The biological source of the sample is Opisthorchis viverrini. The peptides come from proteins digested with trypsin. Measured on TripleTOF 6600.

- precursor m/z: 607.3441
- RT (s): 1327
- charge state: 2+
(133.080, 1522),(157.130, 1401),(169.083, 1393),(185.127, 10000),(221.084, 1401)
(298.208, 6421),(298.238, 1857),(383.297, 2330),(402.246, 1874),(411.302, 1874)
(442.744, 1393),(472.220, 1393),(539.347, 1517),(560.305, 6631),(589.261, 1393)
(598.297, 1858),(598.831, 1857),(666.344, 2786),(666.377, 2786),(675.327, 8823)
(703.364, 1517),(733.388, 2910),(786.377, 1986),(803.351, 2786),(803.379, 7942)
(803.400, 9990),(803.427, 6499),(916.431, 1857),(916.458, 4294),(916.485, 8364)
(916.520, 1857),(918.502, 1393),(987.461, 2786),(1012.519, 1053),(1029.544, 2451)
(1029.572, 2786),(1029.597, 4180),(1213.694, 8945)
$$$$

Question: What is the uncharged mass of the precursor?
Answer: Subtract 1.00728 from the m/z and multiply the result by 2: 1212.674 Da.

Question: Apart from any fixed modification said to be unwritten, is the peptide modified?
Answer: No, nothing to report.

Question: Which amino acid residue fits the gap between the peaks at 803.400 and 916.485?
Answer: Difference 113.085, in line with leucine or isoleucine (L/I) (residue mass 113.084).

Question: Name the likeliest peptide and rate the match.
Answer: IAIIQDGTGAVR
Match confidence: 99%

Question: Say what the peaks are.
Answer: 157.130 = a2, 185.127 = b2, 298.208 = b3, 383.297 = a4, 402.246 = y4, 411.302 = b4, 539.347 = b5, 560.305 = y6, 598.831 = precursor-NH3²⁺, 675.327 = y7, 786.377 = y8-NH3, 803.400 = y8, 916.485 = y9, 1012.519 = y10-NH3, 1029.572 = y10, 1213.694 = precursor

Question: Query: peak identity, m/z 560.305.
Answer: The peak at m/z 560.305 belongs to y6, i.e. the last 6 residues (GTGAVR), charge 1+.

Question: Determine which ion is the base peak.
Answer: It is b2 at m/z 185.127: the first 2 residues (IA), charge 1+.